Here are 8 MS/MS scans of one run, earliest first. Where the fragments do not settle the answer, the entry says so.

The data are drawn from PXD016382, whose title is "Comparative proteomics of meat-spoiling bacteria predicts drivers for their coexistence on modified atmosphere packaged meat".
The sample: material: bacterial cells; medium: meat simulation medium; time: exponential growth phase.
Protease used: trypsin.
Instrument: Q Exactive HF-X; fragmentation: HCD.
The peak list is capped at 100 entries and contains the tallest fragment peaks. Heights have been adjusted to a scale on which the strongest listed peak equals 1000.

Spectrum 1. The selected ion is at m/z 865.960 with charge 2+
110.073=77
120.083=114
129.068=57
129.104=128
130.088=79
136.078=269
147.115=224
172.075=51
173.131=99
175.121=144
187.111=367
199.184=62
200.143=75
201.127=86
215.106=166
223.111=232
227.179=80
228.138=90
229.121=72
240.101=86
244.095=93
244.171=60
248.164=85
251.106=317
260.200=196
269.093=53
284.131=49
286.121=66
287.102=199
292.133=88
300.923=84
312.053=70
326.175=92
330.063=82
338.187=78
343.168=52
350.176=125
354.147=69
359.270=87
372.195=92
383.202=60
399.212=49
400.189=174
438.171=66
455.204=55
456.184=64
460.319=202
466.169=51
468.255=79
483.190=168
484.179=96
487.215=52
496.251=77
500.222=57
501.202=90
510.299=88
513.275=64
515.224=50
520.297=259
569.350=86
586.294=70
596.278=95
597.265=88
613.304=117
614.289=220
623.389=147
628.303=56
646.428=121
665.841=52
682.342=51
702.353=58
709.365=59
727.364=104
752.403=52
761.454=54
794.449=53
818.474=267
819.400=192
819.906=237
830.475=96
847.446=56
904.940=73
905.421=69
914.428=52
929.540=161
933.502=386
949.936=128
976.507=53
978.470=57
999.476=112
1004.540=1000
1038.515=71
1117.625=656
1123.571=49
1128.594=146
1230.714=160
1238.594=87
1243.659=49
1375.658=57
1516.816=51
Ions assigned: 1004.540 -> y10, 1117.625 -> y11, 933.502 -> y9, 187.111 -> a2, 818.474 -> y8, 147.115 -> y1, 614.289 -> b6, 460.319 -> y4, 287.102 -> int. N[Deamidated]GN, 260.200 -> y2, 400.189 -> int. N[Deamidated]GNL, 483.190 -> b5-18, 215.106 -> b2, 1230.714 -> y12, 129.104 -> y1-18, 646.428 -> y6, 484.179 -> b5-17, 596.278 -> b6-18, 244.095 -> int. ADG, 501.202 -> b5, 597.265 -> b6-17, 359.270 -> y3, 130.088 -> y1-17, 586.294 -> a6, 709.365 -> b7-18, 761.454 -> y7, 1516.816 -> y15
Possible identities:
  DVN[Deamidated]GNLLADGDSVTVIK | very likely, 95%
Modifications: deamidation on N3 | Order not fixed by the main ion series: D1-V2, N3-N5, S12-V13

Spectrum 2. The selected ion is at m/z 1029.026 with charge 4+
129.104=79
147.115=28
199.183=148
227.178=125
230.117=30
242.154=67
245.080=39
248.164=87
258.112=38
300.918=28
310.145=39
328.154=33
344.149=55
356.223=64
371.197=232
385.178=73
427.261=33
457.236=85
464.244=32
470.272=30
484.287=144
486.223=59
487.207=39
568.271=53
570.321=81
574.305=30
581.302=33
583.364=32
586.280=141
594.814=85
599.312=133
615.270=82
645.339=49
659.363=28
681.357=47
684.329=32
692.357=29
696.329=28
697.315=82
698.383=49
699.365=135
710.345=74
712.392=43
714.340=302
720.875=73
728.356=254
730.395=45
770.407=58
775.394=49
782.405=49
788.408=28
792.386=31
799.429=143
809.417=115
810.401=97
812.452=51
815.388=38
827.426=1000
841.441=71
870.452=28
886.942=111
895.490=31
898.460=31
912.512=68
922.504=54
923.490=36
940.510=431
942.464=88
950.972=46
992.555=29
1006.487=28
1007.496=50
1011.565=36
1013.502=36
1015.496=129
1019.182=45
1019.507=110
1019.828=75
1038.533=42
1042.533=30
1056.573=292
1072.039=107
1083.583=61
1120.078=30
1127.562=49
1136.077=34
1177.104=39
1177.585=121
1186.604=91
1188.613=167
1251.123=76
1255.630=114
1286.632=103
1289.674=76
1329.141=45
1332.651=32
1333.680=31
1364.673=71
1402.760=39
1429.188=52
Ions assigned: 1056.573 -> b10, 371.197 -> int. QLE, 1015.496 -> y18^2+, 1177.585 -> y21-18^2+, 886.942 -> y16^2+, 1072.039 -> y19^2+, 1286.632 -> y23^2+, 1186.604 -> y21^2+, 942.464 -> y17-17^2+, 248.164 -> y2, 457.236 -> int. VEEV, 129.104 -> y1-18, 1251.123 -> y22^2+, 720.875 -> b14^2+, 385.178 -> int. PTEG, 1364.673 -> y25^2+, 770.407 -> b15^2+, 1429.188 -> y26^2+, 1007.496 -> y9, 775.394 -> b7, 1127.562 -> y20-17^2+, 950.972 -> y17^2+, 1019.182 -> y28^3+, 310.145 -> int. PTE-18, 1136.077 -> y20^2+, 328.154 -> int. PTE, 464.244 -> y4, 1332.651 -> y12, 1333.680 -> b25^2+, 692.357 -> y6, 147.115 -> y1, 870.452 -> b17^2+, 1006.487 -> y18-18^2+
Possible identities:
  KLPMSM[Oxidation]APALPTEGVAETQLEQPTEITSHSVEEVTDTK via the M+2 peak | likely, 65%
  KLPM[Oxidation]SMAPALPTEGVAETQLEQPTEITSHSVEEVTDTK via the M+2 peak | long shot, 35%

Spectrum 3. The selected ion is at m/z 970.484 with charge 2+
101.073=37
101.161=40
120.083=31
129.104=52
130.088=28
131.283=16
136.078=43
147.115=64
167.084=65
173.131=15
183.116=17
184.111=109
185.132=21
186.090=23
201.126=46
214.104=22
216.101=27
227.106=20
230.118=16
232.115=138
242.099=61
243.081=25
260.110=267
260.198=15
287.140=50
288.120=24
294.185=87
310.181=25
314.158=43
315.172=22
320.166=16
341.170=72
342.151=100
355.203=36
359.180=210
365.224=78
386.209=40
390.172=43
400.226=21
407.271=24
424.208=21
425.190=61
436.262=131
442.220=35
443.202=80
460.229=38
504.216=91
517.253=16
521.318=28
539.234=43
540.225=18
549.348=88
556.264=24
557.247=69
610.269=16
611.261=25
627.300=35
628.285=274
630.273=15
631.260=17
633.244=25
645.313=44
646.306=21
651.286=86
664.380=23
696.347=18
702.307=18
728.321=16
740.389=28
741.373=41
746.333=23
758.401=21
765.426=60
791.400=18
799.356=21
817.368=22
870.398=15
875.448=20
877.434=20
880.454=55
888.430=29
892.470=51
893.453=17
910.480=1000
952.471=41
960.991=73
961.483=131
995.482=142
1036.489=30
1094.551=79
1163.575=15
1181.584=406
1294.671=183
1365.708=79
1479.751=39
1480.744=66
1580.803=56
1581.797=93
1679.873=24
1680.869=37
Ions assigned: 1181.584 -> y11, 628.285 -> b6-17, 260.110 -> b2, 359.180 -> b3, 1294.671 -> y12, 995.482 -> y9, 232.115 -> a2, 961.483 -> p-17^2+, 436.262 -> y4, 342.151 -> b3-17, 1581.797 -> y15 iso1, 549.348 -> y5, 294.185 -> y2, 443.202 -> b4-17, 1094.551 -> y10, 1365.708 -> y13, 365.224 -> y3, 960.991 -> p-18^2+, 341.170 -> b3-18, 557.247 -> b5-17, 1480.744 -> y14 iso1, 147.115 -> y1, 242.099 -> b2-18, 765.426 -> y7, 1580.803 -> y15, 880.454 -> y8, 129.104 -> y1-18, 287.140 -> int. TNA, 201.126 -> int. VT, 645.313 -> b6, 741.373 -> b7-17, 386.209 -> int. VTNA, 1479.751 -> y14, 460.229 -> b4, 101.073 -> a1, 1680.869 -> y16 iso1, 627.300 -> b6-18, 442.220 -> b4-18, 120.083 -> immonium F, 130.088 -> y1-17, 740.389 -> b7-18, 216.101 -> int. TN, 243.081 -> b2-17, 556.264 -> b5-18, 1679.873 -> y16, 186.090 -> int. NA, 664.380 -> y6, 315.172 -> int. VTN, 758.401 -> b7, 400.226 -> int. TNAI, 185.132 -> int. AI, 183.116 -> int. VT-18, 173.131 -> int. VT-28, 1163.575 -> y11-18
Possible identities:
  QMVTNAISVDDTDIAAFK via the M+1 peak | very likely, 90%
Modifications: none | Order not fixed by the main ion series: Q1-M2

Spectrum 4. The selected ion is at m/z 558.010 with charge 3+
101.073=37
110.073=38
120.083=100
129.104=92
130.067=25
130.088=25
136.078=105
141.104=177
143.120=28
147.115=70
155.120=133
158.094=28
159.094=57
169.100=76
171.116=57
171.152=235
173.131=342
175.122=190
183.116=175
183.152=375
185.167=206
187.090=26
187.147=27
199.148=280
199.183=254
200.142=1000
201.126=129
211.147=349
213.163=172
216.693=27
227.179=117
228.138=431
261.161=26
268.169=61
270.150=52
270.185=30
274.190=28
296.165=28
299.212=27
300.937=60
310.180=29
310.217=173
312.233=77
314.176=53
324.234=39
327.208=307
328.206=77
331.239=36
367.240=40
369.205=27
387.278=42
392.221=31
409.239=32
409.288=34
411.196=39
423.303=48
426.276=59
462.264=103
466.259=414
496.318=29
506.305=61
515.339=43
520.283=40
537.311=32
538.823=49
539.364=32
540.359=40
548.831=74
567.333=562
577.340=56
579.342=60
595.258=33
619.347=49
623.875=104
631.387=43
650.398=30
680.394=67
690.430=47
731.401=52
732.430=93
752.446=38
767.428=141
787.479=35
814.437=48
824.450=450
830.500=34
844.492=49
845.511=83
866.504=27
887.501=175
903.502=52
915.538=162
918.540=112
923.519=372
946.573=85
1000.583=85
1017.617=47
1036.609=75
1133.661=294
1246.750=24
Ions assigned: 200.142 -> a2, 567.333 -> y10^2+, 824.450 -> y7, 228.138 -> b2, 466.259 -> y3, 183.152 -> int. LP-28, 923.519 -> y8, 211.147 -> int. LP, 327.208 -> b3, 1133.661 -> y10, 199.148 -> int. VV, 171.152 -> int. VV-28, 185.167 -> int. LV-28, 175.122 -> y1, 310.217 -> int. VLP, 213.163 -> int. LV, 767.428 -> y6, 623.875 -> y11^2+, 462.264 -> y8^2+, 312.233 -> int. LVV, 1036.609 -> y9, 680.394 -> y5, 579.342 -> y4, 426.276 -> b4, 423.303 -> int. VLPI, 367.240 -> int. PIVG, 324.234 -> int. LPI, 110.073 -> immonium H, 409.288 -> int. VVLP, 539.364 -> b5, 270.185 -> int. IVG, 310.180 -> b3-17, 158.094 -> y1-17, 299.212 -> a3, 369.205 -> y2, 1246.750 -> y11
Possible identities:
  NLVVLPIVGSTIPH[Carbamidomethyl]R | very likely, 90%
Modifications: carbamidomethylation on H14 | Order not fixed by the main ion series: N1-L2

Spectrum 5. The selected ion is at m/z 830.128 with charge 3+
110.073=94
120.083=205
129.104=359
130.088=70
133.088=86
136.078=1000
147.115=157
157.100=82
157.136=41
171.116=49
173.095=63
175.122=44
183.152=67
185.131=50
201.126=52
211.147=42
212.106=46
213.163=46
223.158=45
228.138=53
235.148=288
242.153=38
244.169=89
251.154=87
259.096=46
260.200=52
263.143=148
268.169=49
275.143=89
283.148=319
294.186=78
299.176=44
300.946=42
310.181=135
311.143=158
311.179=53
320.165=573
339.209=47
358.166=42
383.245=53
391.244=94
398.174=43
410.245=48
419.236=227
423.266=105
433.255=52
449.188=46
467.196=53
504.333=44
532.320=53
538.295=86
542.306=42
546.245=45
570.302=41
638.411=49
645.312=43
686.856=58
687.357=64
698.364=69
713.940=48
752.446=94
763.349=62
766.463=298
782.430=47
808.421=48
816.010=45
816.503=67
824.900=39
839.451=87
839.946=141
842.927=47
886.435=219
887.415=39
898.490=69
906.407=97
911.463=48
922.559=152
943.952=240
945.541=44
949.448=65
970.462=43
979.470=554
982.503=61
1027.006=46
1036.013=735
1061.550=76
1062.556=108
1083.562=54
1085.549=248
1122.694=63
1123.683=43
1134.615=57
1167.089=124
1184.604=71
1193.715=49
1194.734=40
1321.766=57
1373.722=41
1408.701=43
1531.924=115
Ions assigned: 136.078 -> immonium Y, 129.104 -> y1-18, 283.148 -> a2, 766.463 -> y16^2+, 120.083 -> immonium F, 311.143 -> b2, 147.115 -> y1, 922.559 -> y9, 1531.924 -> y16, 110.073 -> immonium H, 130.088 -> y1-17, 1321.766 -> y14, 467.196 -> b4-18, 260.200 -> y2, 638.411 -> y6, 268.169 -> int. PLG, 1193.715 -> y12, 410.245 -> int. PLGAA, 339.209 -> int. PLGA, 299.176 -> int. IGQ, 398.174 -> b3, 358.166 -> int. EEV, 242.153 -> int. LGA
Possible identities:
  YFSSIEEVPLGAASIGQVHAAVLK via the M+2 peak | very likely, 90%
Modifications: none | Order not fixed by the main ion series: Y1-F2, S4-V8, P9-L10, G11-A12, A13-I15, G16-V18, H19-V22

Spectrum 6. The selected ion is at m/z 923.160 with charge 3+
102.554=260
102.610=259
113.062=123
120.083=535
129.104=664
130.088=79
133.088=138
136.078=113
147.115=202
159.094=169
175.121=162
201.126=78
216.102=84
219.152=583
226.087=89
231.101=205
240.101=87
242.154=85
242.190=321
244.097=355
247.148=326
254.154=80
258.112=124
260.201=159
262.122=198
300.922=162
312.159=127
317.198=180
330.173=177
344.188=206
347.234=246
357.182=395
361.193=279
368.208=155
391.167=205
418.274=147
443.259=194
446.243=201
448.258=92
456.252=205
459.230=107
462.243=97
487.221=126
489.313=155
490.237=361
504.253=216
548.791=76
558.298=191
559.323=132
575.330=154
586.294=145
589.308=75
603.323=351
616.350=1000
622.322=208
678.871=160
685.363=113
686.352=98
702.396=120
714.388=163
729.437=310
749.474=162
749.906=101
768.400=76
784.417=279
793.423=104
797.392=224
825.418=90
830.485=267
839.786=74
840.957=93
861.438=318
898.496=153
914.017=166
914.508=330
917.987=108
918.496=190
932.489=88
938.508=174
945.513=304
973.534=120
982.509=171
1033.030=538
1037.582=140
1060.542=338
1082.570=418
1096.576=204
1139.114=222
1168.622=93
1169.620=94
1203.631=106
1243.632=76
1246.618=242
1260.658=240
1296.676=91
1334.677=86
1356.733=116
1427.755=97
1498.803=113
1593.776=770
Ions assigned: 616.350 -> y6, 1593.776 -> y14, 219.152 -> a2, 1033.030 -> y18^2+, 120.083 -> immonium F, 1082.570 -> y19^2+, 357.182 -> int. NEL, 490.237 -> b4, 244.097 -> int. NE, 603.323 -> b5, 1060.542 -> y10, 247.148 -> b2, 242.190 -> int. LK, 861.438 -> y15^2+, 729.437 -> y7, 945.513 -> y9, 361.193 -> b3, 830.485 -> y8, 1246.618 -> y11, 1260.658 -> y22^2+, 797.392 -> y14^2+, 1139.114 -> y20^2+, 504.253 -> int. FNEL, 344.188 -> int. TEL, 391.167 -> int. FNE, 456.252 -> int. NELV, 231.101 -> int. TE, 446.243 -> y4, 262.122 -> int. FN, 443.259 -> int. ELVT, 918.496 -> y16^2+ iso1, 317.198 -> y3, 330.173 -> int. VTE, 982.509 -> y17^2+, 159.094 -> immonium W, 175.121 -> y1, 575.330 -> a5, 586.294 -> b5-17, 559.323 -> y5, 312.159 -> int. VTE-18, 702.396 -> b6, 136.078 -> immonium Y, 685.363 -> b6-17, 917.987 -> y16^2+, 1203.631 -> y21^2+, 462.243 -> a4, 1296.676 -> b23^2+, 226.087 -> int. NE-18, 932.489 -> b8, 216.102 -> int. NE-28, 201.126 -> int. VT
Possible identities:
  VFNELVTELKPSYWDDTIGLEAAR via the M+1 peak | very likely, 90%
Modifications: none | Order not fixed by the main ion series: V1-F2, P11-Y13

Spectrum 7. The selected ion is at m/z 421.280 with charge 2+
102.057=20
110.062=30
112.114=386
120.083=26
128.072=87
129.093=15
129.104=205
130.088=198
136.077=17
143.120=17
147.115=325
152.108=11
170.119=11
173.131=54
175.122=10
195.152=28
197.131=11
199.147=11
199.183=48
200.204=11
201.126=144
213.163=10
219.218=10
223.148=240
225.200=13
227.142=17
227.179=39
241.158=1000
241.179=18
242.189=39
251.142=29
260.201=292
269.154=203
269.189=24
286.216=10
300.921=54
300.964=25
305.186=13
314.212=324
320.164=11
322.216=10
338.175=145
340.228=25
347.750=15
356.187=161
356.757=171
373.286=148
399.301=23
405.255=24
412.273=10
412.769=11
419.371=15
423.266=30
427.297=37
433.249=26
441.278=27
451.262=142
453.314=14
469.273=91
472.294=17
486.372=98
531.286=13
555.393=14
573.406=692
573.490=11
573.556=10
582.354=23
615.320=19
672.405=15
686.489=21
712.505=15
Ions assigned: 241.158 -> a2, 573.406 -> y5, 147.115 -> y1, 314.212 -> int. LSL, 260.201 -> y2, 129.104 -> y1-18, 269.154 -> b2, 130.088 -> y1-17, 356.187 -> b3, 373.286 -> y3, 338.175 -> b3-18, 201.126 -> int. LS, 451.262 -> b4-18, 486.372 -> y4, 469.273 -> b4, 128.072 -> a1, 173.131 -> int. LS-28, 199.183 -> int. LL-28, 242.189 -> y2-18, 227.179 -> int. LL, 427.297 -> int. LSLL, 251.142 -> b2-18, 441.278 -> a4, 582.354 -> b5, 686.489 -> y6, 102.057 -> immonium E, 555.393 -> y5-18, 412.769 -> p-17^2+, 412.273 -> p-18^2+
Possible identities:
  [Delta:H(2)C(2)]-ELSLLLK | very likely, 90%
Modifications: an acetaldehyde adduct on the N-terminus | Order not fixed by the main ion series: none

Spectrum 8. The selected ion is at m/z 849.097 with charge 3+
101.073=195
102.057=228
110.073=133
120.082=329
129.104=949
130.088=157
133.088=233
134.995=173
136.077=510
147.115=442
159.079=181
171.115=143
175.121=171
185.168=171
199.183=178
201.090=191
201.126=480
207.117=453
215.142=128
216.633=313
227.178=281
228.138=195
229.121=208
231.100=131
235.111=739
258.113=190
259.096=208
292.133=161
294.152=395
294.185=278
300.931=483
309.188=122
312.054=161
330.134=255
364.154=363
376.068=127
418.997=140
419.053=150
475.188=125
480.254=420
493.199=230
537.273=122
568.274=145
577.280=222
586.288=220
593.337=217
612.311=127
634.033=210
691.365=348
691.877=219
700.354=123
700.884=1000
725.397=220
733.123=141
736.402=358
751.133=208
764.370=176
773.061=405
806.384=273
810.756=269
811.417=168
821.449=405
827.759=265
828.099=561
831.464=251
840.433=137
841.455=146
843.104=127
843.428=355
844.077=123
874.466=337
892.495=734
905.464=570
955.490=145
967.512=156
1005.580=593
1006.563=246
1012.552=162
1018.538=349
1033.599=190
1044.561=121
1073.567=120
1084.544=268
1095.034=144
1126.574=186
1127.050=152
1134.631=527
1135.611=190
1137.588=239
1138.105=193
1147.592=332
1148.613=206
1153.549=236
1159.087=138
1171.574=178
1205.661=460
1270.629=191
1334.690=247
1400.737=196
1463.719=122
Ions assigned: 129.104 -> y1-18, 905.464 -> y7, 828.099 -> p-64^3+ iso1, 201.126 -> a2, 147.115 -> y1, 773.061 -> y20^3+, 294.152 -> y2, 843.428 -> p-17^3+, 1018.538 -> y8, 691.365 -> y5, 1147.592 -> y9, 120.082 -> immonium F, 806.384 -> y6, 810.756 -> y21^3+, 1084.544 -> b10, 827.759 -> p-64^3+, 1153.549 -> b11-18, 102.057 -> immonium E, 577.280 -> b11-18^2+, 586.288 -> b11^2+, 725.397 -> b7, 229.121 -> b2, 101.073 -> immonium Q, 1270.629 -> b12, 1126.574 -> b20^2+, 1171.574 -> b11, 764.370 -> b14^2+, 130.088 -> y1-17, 955.490 -> b9, 1095.034 -> y19^2+, 1159.087 -> y20^2+, 110.073 -> immonium H, 843.104 -> p-18^3+, 612.311 -> b6, 537.273 -> y4-17
Possible identities:
  DLKN[Ammonia-loss]GTLTEESVQEIVDHFIM[Oxidation]K | likely, 70%